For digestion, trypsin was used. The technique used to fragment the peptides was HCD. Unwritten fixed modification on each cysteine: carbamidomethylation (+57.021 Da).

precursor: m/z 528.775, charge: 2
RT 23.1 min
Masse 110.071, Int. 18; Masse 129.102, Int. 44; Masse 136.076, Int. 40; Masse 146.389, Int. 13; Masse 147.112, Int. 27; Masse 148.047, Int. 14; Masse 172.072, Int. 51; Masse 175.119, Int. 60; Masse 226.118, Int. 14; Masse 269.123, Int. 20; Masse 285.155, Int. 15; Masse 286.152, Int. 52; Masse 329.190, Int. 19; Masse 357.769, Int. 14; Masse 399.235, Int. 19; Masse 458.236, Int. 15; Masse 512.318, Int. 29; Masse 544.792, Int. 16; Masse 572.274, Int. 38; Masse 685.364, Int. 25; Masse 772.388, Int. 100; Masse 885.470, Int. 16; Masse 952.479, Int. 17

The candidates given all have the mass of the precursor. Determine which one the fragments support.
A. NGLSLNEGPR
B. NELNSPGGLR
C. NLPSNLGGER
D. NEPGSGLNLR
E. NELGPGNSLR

Option A: NGLSLNEGPR. Matched b and y ions per candidate: 9 for A, 1 for B, 1 for C, 1 for D and 1 for E.

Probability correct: 0.99
Identified fragments: b2 at 172.07; y1 at 175.12; b3 at 285.16; y3 at 329.19; y4 at 458.24; y5 at 572.27; y6 at 685.36; y7 at 772.39; y8 at 885.47